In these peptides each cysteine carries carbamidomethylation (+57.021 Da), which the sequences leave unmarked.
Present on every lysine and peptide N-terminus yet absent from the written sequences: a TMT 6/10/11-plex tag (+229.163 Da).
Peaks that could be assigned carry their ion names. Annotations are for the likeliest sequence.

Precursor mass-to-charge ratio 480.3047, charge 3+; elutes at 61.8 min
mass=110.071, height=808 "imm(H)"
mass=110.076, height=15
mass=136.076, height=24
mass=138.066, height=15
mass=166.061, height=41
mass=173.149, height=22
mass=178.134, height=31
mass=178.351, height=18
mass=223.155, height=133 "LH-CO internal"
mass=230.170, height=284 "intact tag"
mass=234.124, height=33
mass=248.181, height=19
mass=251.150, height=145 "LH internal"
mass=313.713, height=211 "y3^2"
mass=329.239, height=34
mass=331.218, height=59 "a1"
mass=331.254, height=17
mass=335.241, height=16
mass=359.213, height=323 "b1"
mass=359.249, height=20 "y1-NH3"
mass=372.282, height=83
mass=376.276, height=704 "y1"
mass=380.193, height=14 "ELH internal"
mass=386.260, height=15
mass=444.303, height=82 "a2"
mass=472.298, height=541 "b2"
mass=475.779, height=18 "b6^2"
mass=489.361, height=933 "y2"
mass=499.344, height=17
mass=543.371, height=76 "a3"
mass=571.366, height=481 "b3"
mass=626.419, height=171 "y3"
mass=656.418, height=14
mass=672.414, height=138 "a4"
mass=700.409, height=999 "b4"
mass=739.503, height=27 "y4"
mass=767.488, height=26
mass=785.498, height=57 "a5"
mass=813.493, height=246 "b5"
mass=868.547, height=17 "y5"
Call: ELVELHLK
Probability correct: 99%
Alternatives: -
Explained intensity: 94%; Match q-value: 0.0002

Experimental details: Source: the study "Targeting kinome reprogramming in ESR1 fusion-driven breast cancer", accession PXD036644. Species listed for the study: Homo sapiens and Mus musculus. Experimental condition: material: patient-derived xenograft tumor; clinical group: ER-positive breast cancer; fraction: 05. The peptides come from proteins digested with trypsin. Fragment spectra were generated by HCD and measured on LTQ Orbitrap.